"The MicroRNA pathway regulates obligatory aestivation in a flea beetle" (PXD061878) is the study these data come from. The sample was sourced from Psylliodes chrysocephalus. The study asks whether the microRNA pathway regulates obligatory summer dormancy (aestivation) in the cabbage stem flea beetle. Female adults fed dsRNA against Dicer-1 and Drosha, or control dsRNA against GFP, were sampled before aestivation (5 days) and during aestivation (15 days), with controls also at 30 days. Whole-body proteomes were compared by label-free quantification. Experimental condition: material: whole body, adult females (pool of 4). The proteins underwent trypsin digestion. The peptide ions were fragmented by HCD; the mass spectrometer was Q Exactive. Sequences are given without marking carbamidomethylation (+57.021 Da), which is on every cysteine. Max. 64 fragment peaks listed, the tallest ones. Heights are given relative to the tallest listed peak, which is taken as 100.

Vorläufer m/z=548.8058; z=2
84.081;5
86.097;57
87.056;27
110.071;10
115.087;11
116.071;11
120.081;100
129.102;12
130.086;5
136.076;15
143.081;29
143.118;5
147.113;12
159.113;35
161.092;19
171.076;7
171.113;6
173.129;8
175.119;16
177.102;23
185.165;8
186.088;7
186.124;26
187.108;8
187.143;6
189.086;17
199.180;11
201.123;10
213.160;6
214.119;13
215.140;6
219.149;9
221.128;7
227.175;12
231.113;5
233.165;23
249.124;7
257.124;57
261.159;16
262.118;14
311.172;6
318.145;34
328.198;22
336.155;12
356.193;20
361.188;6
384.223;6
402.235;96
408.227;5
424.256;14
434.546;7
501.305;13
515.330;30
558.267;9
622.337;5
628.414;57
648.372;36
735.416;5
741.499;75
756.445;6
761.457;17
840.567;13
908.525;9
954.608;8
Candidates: {"STFLFVPGTK": 0.99}
Elemental formula: C53H81N11O14 | Share of listed intensity explained: 39% | Backbone bonds with an ion: 6 of 9 | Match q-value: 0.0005 | From protein: Protein mesh (PSYICH_LOCUS6866, A0A9P0CWR4) | Location: 1013-1022 | Taxon: Psylliodes chrysocephalus | Observed mass: 1095.597 Da
Ions assigned: y1 = 147.113, y4 = 402.235, y5 = 501.305, y6 = 648.372, y7 = 761.457, y8 = 908.525, b2 = 189.086, b3 = 336.155, y1-H2O = 129.102, y1-NH3 = 130.086, y4-H2O = 384.223, b2-H2O = 171.076, b3-H2O = 318.145, a2 = 161.092, int(FLF) = 408.227, imm K-NH3 = 84.081, imm L/I = 86.097, imm F = 120.081
Looks chimeric with: AANVLLINIR (2+), giving b2 = 143.081, y1 = 175.119, b3 = 257.124, b4 = 356.193, y4 = 515.330, y5 = 628.414, y6 = 741.499, y7 = 840.567, y8 = 954.608